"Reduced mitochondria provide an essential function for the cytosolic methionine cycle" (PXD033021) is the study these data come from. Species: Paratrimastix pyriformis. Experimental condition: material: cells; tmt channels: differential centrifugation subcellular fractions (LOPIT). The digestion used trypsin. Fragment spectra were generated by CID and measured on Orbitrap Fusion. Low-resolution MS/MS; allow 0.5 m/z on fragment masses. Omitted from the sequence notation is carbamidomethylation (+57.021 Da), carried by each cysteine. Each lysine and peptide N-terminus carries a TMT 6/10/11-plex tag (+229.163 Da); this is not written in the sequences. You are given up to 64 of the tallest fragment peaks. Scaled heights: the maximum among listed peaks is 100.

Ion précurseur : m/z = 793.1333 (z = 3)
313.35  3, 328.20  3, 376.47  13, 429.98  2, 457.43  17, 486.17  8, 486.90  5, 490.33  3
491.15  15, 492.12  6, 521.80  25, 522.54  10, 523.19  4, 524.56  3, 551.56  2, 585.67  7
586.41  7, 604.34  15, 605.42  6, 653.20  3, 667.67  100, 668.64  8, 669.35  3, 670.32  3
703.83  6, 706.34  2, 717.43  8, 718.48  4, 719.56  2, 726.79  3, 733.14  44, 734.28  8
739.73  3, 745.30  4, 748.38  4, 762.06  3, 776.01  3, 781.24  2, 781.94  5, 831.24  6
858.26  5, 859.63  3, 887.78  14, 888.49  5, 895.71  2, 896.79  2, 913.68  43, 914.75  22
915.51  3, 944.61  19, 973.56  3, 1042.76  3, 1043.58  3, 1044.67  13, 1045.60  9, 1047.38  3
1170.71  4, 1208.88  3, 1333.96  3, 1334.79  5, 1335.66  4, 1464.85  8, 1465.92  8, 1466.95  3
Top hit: TLATELLAQYMPVLLDK, confident
Modifications: only the fixed ones
Monoisotopic mass: 2376.3744 Da
Matched intensity: 65%
Cleavages seen: 8 of 16
From protein: Non-SMC condensin II complex subunit D3 L homeolog (PAPYR_733, A0ABQ8V0W3)
Order not shown by the fragments: T1-A8, P12-V13
Fragment matches:
313.35  3 = ?, 328.20  3 = ?, 376.47  13 = y1, 429.98  2 = ?, 457.43  17 = y6(2+), 486.17  8 = ?, 486.90  5 = ?, 490.33  3 = ?
491.15  15 = y2, 492.12  6 = y2 M+1, 521.80  25 = b8(2+), 522.54  10 = ?, 523.19  4 = ?, 524.56  3 = ?, 551.56  2 = ?, 585.67  7 = ?
586.41  7 = ?, 604.34  15 = y3 or y8(2+), 605.42  6 = ?, 653.20  3 = ?, 667.67  100 = b10(2+), 668.64  8 = ?, 669.35  3 = ?, 670.32  3 = ?
703.83  6 = ?, 706.34  2 = ?, 717.43  8 = ?, 718.48  4 = ?, 719.56  2 = ?, 726.79  3 = ?, 733.14  44 = b11(2+), 734.28  8 = ?
739.73  3 = ?, 745.30  4 = ?, 748.38  4 = ?, 762.06  3 = ?, 776.01  3 = ?, 781.24  2 = ?, 781.94  5 = ?, 831.24  6 = b13(2+)
858.26  5 = ?, 859.63  3 = ?, 887.78  14 = b14(2+), 888.49  5 = ?, 895.71  2 = y6-18, 896.79  2 = ?, 913.68  43 = y6, 914.75  22 = y6 M+1
915.51  3 = ?, 944.61  19 = ?, 973.56  3 = ?, 1042.76  3 = b8, 1043.58  3 = ?, 1044.67  13 = y7, 1045.60  9 = y7 M+1, 1047.38  3 = ?
1170.71  4 = b9, 1208.88  3 = ?, 1333.96  3 = b10, 1334.79  5 = ?, 1335.66  4 = ?, 1464.85  8 = b11, 1465.92  8 = b11 M+1, 1466.95  3 = ?